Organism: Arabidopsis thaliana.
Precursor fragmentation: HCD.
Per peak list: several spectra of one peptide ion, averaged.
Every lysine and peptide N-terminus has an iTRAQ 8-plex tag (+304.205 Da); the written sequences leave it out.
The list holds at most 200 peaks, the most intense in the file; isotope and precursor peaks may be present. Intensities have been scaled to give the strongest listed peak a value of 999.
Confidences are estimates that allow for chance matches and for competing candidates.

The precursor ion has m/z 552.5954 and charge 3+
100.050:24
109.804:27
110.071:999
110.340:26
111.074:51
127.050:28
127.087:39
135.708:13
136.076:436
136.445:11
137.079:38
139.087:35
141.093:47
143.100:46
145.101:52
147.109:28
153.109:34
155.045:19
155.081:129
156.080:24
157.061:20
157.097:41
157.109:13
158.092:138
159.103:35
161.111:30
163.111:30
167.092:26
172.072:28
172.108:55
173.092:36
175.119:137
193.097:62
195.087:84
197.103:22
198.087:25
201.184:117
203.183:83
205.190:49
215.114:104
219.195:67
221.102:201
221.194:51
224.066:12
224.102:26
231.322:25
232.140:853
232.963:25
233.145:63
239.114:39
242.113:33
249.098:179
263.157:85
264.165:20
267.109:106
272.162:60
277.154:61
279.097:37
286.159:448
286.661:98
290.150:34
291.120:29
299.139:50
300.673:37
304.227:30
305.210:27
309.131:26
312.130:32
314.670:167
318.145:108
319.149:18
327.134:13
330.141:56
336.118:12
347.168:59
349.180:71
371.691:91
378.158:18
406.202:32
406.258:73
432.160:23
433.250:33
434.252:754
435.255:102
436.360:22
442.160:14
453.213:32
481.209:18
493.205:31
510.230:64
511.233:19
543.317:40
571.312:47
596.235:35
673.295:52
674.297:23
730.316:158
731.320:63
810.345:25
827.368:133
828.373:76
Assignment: EHGNSPGYYDGR [0.99]
Modified residues: only the fixed ones | Chemical formula: C64[13C]7H102N21[15N]O24 | Explained intensity: 73% | Protein: Ribulose bisphosphate carboxylase small subunit 1A, chloroplastic (RBCS-1A, P10795) | Organism: Arabidopsis thaliana | Residues the ladder does not order: none
Fragment assignments: imm H = 110.071, imm H iso1 = 111.074, int(PG-28) = 127.087, imm Y = 136.076, imm Y iso1 = 137.079, int(PG) = 155.081, y1-18 = 157.109, y1-17 = 158.092, int(HG-28) = 167.092, int(GN) = 172.072, y1 = 175.119, int(HG) = 195.087, y2-17 = 215.114, int(SPG-18) = 224.102, y2 = 232.140, y2 iso1 = 233.145, int(SPG) = 242.113, b2-18^2+ = 277.154, int(YD) = 279.097, b2^2+ = 286.159, b2^2+ iso1 = 286.661, int(NSP) = 299.139, whole tag = 305.210, int(HGN) = 309.131, b3^2+ = 314.670, int(PGY) = 318.145, int(PGY) iso1 = 319.149, int(YY) = 327.134, y3-17 = 330.141, int(YDG) = 336.118, y3 = 347.168, b4^2+ = 371.691, b5-18^2+ = 406.202, a1 = 406.258, b1 = 434.252, b1 iso1 = 435.255, int(YYD) = 442.160, int(PGYY) = 481.209, y4-17 = 493.205, y4 = 510.230, y4 iso1 = 511.233, a2 = 543.317, b2 = 571.312, int(PGYYD) = 596.235, y5 = 673.295, y5 iso1 = 674.297, y6 = 730.316, y6 iso1 = 731.320, y7-17 = 810.345, y7 = 827.368, y7 iso1 = 828.373